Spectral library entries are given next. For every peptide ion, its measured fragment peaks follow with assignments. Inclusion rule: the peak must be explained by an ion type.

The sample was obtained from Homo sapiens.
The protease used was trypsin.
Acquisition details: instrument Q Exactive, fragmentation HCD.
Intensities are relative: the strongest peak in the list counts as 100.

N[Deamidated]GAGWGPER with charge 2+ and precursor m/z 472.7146
70.066:80 [imm P]
84.045:39 [imm E-H2O]
88.040:30 [a1+]
102.055:39 [imm E]
112.087:20 [imm R-NH3]
145.060:39 [a2+]
158.092:20 [y1-NH3+]
159.091:45 [imm W]
173.055:64 [b2+]
175.119:100 [y1+]
186.087:51 [internal GAG]
244.090:20 [b3+]
401.214:18 [y3+]
441.206:12 [y4-NH3+]
458.234:90 [y4+]
644.313:27 [y5+]
701.335:48 [y6+]
Match probability: 98%